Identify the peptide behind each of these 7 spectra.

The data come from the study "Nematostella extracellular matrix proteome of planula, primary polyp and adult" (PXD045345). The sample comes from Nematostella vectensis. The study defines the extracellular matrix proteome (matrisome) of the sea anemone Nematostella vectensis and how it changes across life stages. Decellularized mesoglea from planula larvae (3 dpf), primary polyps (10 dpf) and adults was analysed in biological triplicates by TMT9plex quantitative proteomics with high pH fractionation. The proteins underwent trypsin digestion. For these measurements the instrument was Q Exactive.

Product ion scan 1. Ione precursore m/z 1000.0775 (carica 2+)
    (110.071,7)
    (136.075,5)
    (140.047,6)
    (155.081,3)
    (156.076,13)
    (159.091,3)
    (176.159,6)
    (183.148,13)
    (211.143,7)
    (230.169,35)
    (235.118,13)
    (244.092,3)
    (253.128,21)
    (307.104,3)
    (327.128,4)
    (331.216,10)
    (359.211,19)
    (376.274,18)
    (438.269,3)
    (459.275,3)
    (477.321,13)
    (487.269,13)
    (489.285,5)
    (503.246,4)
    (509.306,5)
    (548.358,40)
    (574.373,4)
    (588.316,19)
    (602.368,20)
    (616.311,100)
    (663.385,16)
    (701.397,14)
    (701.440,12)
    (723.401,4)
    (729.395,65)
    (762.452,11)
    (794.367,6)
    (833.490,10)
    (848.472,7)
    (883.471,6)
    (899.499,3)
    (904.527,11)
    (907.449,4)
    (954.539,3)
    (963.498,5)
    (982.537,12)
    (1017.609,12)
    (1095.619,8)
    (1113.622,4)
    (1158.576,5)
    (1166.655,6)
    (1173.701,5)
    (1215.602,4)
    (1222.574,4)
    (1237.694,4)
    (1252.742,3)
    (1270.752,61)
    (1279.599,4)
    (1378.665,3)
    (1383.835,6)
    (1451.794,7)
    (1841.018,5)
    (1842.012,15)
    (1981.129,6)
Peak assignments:
  376.274 y1 +K(tmt)
  477.321 y2 +T
  548.358 y3 +A
  663.385 y4 +D
  762.452 y5 +V
  833.490 y6 +A
  904.527 y7 +A
  1017.609 y8 +L
  509.306 y8(2+)
  1173.701 y10 +GV
  1270.752 y11 +P
  1383.835 y12 +I
  359.211 b1 +(tmt)-E
  487.269 b2 +Q
  616.311 b3 +E
  729.395 b4 +I
  883.471 b6 +PG
  982.537 b7 +V
  1095.619 b8 +L
  1166.655 b9 +A
  1237.694 b10 +A
  1451.794 b12 +VD
  1252.742 y11-H2O
  331.216 a1
  459.275 a2
  588.316 a3
  701.397 a4
  954.539 a7
  155.081 internal-PG
  183.148 internal-IP-CO
  211.143 internal-IP
  438.269 internal-PGVLA
  230.169 whole tag
Candidate sequences:
1. (tmt)-EQEIPGVLAAVDATK(tmt) - 0.99

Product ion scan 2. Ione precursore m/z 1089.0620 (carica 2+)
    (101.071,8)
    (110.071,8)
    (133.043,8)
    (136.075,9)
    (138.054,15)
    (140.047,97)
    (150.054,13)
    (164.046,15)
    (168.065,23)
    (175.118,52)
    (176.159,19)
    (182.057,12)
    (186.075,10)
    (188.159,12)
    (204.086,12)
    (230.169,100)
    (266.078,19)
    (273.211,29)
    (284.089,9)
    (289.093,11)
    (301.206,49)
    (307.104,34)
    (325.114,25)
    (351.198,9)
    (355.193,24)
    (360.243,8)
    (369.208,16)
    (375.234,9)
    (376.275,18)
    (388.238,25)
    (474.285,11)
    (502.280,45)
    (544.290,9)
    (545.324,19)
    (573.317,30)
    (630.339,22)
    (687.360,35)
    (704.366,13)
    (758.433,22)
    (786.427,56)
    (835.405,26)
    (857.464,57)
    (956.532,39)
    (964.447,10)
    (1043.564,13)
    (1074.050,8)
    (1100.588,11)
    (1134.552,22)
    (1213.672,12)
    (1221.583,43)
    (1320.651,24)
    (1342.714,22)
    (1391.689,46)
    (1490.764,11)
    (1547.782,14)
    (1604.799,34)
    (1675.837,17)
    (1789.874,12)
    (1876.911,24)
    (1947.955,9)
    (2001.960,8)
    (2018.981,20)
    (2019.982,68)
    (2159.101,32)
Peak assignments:
  175.118 y1 +R
  375.234 y3 +SL
  704.366 y6 +SQN
  835.405 y7 +M
  964.447 y8 +E
  1134.552 y10 +GL
  1221.583 y11 +S
  1320.651 y12 +V
  1391.689 y13 +A
  1490.764 y14 +V
  1547.782 y15 +G
  1604.799 y16 +G
  1675.837 y17 +A
  1789.874 y18 +N
  1876.911 y19 +S
  301.206 b1 +(tmt)-A
  388.238 b2 +S
  502.280 b3 +N
  573.317 b4 +A
  630.339 b5 +G
  687.360 b6 +G
  786.427 b7 +V
  857.464 b8 +A
  956.532 b9 +V
  1043.564 b10 +S
  1100.588 b11 +G
  1213.672 b12 +L
  1342.714 b13 +E
  273.211 a1
  360.243 a2
  474.285 a3
  545.324 a4
  758.433 a7
  101.071 immonium Q
  230.169 whole tag
Candidate sequences:
1. (tmt)-ASNAGGVAVSGLEMSQNSLR - 0.99

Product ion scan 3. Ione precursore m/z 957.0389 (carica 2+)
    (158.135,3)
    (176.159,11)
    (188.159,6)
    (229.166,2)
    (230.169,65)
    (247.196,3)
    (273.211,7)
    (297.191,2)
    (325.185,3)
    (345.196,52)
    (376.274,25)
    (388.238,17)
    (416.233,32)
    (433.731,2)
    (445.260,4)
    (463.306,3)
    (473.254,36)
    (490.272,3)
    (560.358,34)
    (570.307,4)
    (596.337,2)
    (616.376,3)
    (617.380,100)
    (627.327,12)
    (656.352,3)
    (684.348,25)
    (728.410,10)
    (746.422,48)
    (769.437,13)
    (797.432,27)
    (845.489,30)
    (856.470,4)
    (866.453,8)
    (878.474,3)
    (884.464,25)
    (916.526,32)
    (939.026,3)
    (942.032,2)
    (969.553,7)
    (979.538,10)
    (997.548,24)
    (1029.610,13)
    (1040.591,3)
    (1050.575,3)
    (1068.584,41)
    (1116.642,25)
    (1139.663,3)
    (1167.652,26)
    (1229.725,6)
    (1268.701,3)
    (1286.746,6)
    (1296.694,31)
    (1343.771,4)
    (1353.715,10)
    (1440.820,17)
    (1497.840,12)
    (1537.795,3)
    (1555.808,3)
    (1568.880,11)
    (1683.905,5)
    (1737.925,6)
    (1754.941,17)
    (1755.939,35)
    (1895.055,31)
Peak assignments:
  376.274 y1 +K(tmt)
  463.306 y2 +S
  560.358 y3 +P
  617.380 y4 +G
  746.422 y5 +E
  845.489 y6 +V
  916.526 y7 +A
  1029.610 y8 +L
  1116.642 y9 +S
  1229.725 y10 +L
  1286.746 y11 +G
  1343.771 y12 +G
  1440.820 y13 +P
  1497.840 y14 +G
  1568.880 y15 +A
  345.196 b1 +(tmt)-D
  416.233 b2 +A
  473.254 b3 +G
  570.307 b4 +P
  627.327 b5 +G
  684.348 b6 +G
  797.432 b7 +L
  884.464 b8 +S
  997.548 b9 +L
  1068.584 b10 +A
  1167.652 b11 +V
  1296.694 b12 +E
  1353.715 b13 +G
  1537.795 b15 +PS
  728.410 y5-H2O
  866.453 b8-H2O
  979.538 b9-H2O
  1050.575 b10-H2O
  388.238 a2
  445.260 a3
  656.352 a6
  769.437 a7
  856.470 a8
  969.553 a9
  1040.591 a10
  1139.663 a11
  1268.701 a12
  325.185 internal-PGGL
  230.169 whole tag
Candidate sequences:
1. (tmt)-DAGPGGLSLAVEGPSK(tmt) - 0.99

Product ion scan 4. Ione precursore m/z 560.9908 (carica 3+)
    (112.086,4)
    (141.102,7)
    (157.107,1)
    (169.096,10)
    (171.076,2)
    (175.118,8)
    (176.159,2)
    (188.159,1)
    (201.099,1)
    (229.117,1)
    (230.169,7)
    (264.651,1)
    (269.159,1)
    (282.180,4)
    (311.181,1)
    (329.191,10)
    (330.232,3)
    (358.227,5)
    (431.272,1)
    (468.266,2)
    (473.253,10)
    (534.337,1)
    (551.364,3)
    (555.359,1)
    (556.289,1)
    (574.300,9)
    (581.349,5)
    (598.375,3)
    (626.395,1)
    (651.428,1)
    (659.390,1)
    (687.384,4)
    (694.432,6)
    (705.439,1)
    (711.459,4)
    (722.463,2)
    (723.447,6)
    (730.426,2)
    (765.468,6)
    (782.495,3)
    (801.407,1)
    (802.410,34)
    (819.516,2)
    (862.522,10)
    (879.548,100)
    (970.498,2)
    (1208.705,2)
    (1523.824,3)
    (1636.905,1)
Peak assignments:
  175.118 y1 +R
  329.191 y3 +PG
  598.375 y5 +LR
  711.459 y6 +L
  782.495 y7 +A
  879.548 y8 +P
  1208.705 y11 +TLD
  358.227 b1 +(tmt)-Q
  473.253 b2 +D
  574.300 b3 +T
  687.384 b4 +L
  802.410 b5 +D
  970.498 b7 +PA
  157.107 y1-H2O
  311.181 y3-H2O
  468.266 y4-NH3
  581.349 y5-NH3
  694.432 y6-NH3
  765.468 y7-NH3
  862.522 y8-NH3
  556.289 b3-H2O
  330.232 a1
  659.390 a4
  141.102 internal-PA-CO
  169.096 internal-PA
  229.117 internal-LD
  282.180 internal-PAL
  551.364 internal-PALLR
  112.086 immonium R-NH3
  230.169 whole tag
Candidate sequences:
1. (tmt)-QDTLDPALLRPGR - 0.99

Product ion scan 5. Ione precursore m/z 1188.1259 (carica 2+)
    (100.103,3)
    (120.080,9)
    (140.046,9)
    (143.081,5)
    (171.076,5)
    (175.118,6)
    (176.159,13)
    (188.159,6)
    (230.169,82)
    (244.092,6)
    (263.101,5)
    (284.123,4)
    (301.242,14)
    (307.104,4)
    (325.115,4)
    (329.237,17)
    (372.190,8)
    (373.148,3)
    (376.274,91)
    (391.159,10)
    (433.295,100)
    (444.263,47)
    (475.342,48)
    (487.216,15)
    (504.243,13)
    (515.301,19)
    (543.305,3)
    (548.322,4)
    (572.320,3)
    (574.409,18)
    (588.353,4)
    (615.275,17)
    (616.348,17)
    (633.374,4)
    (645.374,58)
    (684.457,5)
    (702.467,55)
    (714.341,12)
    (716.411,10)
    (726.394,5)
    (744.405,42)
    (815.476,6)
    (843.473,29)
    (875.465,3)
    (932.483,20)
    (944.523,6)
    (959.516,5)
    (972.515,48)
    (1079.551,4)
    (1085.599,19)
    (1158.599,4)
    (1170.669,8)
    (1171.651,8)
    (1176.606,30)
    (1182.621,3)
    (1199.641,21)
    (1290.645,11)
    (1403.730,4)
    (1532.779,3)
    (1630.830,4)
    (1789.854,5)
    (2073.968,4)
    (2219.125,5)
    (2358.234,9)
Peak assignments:
  376.274 y1 +K(tmt)
  433.295 y2 +G
  548.322 y3 +D
  645.374 y4 +P
  875.465 y6 +ET
  932.483 y7 +G
  1079.551 y8 +F
  1176.606 y9 +P
  1290.645 y10 +N
  1403.730 y11 +I
  1532.779 y12 +E
  329.237 b1 +(tmt)-V
  444.263 b2 +D
  515.301 b3 +A
  616.348 b4 +T
  744.405 b5 +Q
  843.473 b6 +V
  972.515 b7 +E
  1085.599 b8 +I
  1199.641 b9 +N
  1158.599 y9-H2O
  726.394 b5-H2O
  1182.621 b9-NH3
  301.242 a1
  588.353 a4
  716.411 a5
  815.476 a6
  944.523 a7
  1171.651 a9
  120.080 immonium F
  230.169 whole tag
Candidate sequences:
1. (tmt)-VDATQVEINPFGETPDGK(tmt) - 0.99

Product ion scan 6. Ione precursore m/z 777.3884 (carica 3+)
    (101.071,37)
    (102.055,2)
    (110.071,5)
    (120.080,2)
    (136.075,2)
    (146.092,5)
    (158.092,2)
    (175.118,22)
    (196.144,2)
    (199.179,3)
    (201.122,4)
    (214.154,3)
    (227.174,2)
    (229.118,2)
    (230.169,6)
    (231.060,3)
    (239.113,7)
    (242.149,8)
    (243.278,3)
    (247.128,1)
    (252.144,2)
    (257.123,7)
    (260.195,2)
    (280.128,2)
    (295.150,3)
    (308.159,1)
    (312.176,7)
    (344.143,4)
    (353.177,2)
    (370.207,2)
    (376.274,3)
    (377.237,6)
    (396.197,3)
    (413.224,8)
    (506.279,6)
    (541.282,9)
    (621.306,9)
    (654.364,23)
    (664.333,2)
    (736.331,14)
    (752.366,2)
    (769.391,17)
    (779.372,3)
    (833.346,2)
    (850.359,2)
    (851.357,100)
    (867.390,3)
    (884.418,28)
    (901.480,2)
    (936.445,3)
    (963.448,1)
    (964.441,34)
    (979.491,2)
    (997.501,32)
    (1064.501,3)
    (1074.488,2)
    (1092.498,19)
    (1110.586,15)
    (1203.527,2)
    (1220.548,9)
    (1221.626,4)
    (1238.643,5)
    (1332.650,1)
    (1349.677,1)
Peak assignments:
  175.118 y1 +R
  312.176 y2 +H
  413.224 y3 +T
  541.282 y4 +Q
  654.364 y5 +I
  769.391 y6 +D
  884.418 y7 +D
  997.501 y8 +L
  1110.586 y9 +L
  1238.643 y10 +Q
  377.237 b1 +(tmt)-F
  506.279 b2 +E
  621.306 b3 +D
  736.331 b4 +D
  851.357 b5 +D
  964.441 b6 +L
  1092.498 b7 +Q
  1220.548 b8 +Q
  158.092 y1-NH3
  295.150 y2-NH3
  396.197 y3-NH3
  752.366 y6-NH3
  867.390 y7-NH3
  979.491 y8-H2O
  1221.626 y10-NH3
  1349.677 y11-NH3
  833.346 b5-H2O
  1074.488 b7-H2O
  1203.527 b8-NH3
  936.445 a6
  1064.501 a7
  199.179 internal-LL-CO
  201.122 internal-DL-CO
  214.154 internal-LQ-CO
  227.174 internal-LL
  229.118 internal-DL
  231.060 internal-DD
  239.113 internal-TH
  242.149 internal-LQ
  257.123 internal-QQ
  344.143 internal-DDL
  370.207 internal-LQQ
  101.071 immonium Q
  102.055 immonium E
  110.071 immonium H
  120.080 immonium F
  230.169 whole tag
Candidate sequences:
1. (tmt)-FEDDDLQQLLDDIQTHR - 0.99

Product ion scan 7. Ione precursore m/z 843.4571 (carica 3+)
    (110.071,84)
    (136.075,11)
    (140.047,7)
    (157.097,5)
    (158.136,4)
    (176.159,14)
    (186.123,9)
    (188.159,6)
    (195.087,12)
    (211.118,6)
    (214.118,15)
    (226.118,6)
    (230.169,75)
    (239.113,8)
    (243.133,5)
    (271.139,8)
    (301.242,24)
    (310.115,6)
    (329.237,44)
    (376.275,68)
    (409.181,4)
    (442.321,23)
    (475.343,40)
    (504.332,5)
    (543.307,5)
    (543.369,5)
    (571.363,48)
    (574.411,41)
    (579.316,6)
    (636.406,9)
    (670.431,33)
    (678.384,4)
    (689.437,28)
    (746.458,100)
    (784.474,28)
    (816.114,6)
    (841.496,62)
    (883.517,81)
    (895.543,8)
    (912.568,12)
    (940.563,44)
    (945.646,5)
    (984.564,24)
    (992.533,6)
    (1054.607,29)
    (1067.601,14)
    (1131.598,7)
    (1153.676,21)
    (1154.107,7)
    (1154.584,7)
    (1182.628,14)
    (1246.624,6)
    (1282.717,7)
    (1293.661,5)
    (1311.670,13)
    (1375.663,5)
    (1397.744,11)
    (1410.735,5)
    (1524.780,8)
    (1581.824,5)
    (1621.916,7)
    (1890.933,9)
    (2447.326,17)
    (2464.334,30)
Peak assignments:
  376.275 y1 +K(tmt)
  475.343 y2 +V
  574.411 y3 +V
  689.437 y4 +D
  746.458 y5 +G
  883.517 y6 +H
  984.564 y7 +T
  1131.598 y8 +M(ox)
  1246.624 y9 +D
  1375.663 y10 +E
  329.237 b1 +(tmt)-V
  442.321 b2 +I
  571.363 b3 +E
  670.431 b4 +V
  784.474 b5 +N
  841.496 b6 +G
  940.563 b7 +V
  1054.607 b8 +N
  1153.676 b9 +V
  1282.717 b10 +E
  1397.744 b11 +D
  1067.601 y8-CH4SO
  1182.628 y9-CH4SO
  1311.670 y10-CH4SO
  1410.735 y11-CH4SO
  1524.780 y12-CH4SO
  1581.824 b13-CH4SO
  1890.933 b16-CH4SO
  301.242 a1
  543.369 a3
  912.568 a7
  157.097 internal-GV
  186.123 internal-VN-CO
  195.087 internal-HG
  211.118 internal-TH-CO
  214.118 internal-VN
  239.113 internal-TH
  243.133 internal-IE
  271.139 internal-VNG
  310.115 internal-HGD
  409.181 internal-HGDV
  110.071 immonium H
  230.169 whole tag
Candidate sequences:
1. (tmt)-VIEVNGVNVEDM(ox)THGDVVK(tmt) - 0.90